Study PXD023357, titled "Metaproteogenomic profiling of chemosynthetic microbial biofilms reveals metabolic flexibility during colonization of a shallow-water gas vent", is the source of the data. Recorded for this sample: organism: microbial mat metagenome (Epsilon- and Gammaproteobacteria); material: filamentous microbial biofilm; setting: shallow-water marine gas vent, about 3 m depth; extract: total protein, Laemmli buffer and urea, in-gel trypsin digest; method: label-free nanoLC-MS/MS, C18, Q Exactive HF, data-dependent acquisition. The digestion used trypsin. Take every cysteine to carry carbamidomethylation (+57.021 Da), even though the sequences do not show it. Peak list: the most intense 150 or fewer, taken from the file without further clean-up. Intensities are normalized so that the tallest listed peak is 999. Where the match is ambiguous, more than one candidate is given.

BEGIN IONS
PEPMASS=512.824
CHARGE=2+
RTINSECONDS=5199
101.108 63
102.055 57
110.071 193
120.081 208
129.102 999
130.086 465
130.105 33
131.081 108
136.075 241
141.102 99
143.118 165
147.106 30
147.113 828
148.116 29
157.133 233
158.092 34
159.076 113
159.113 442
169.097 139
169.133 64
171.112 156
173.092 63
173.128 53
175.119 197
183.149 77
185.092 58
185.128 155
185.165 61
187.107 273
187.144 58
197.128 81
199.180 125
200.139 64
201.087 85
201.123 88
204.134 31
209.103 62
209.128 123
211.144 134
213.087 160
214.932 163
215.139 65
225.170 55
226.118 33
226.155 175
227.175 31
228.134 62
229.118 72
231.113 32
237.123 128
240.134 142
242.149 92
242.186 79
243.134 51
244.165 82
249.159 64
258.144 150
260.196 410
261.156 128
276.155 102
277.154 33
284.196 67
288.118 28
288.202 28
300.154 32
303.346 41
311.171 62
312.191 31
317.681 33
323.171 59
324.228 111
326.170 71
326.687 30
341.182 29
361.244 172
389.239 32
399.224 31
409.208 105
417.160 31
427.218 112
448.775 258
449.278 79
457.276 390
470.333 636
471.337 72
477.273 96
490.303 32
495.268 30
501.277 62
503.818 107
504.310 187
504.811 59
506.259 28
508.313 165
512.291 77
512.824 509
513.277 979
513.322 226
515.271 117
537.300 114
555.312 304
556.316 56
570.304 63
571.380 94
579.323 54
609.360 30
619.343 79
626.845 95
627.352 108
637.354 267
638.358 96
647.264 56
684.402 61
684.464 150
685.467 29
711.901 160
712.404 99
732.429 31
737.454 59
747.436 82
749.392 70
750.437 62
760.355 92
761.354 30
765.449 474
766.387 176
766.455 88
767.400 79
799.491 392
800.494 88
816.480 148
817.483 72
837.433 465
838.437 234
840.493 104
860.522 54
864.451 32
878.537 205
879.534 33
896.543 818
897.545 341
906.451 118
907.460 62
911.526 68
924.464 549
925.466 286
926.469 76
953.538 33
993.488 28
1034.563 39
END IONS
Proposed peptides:
#1 KPDLTPLLK: possible
#2 KPDLTPLIK: possible
The sequence fits with Ile and with Leu.
Measured neutral mass: 1023.633 Da
Peak identities for the leading candidate: y1 (147.113); y2 (260.196); y4 (470.333); y5 (571.380); y6 (684.464); y7 (799.491); y8 (896.543); y8²⁺ (448.775); b2 (226.155); b3 (341.182); b5 (555.312); b6²⁺ (326.687); b7 (765.449); b8 (878.537); y1-H2O (129.102); y1-NH3 (130.086); y2-H2O (242.186); b2-NH3 (209.128); b3-H2O (323.171); b5-H2O (537.300); b6-H2O²⁺ (317.681); b7-H2O (747.436); b8-H2O (860.522); a1 (101.108); a7 (737.454); precursor-H2O²⁺ (503.818); precursor-NH3²⁺ (504.310); precursor²⁺ (512.824); int. LTP (312.191); int. PLL (324.228); int. PDL (326.170); int. PDLT (427.218); int. PDLTPL (637.354); y1-H2O 13C (130.105); y1 13C (148.116); y8²⁺ 13C (449.278); y4 13C (471.337); precursor-NH3²⁺ 13C (504.811); precursor²⁺ 13C (513.322); b5 13C (556.316); int. PDLTPL 13C (638.358); y6 13C (685.467); b7 13C (766.455); y7 13C (800.494); b8 13C (879.534); y8 13C (897.545)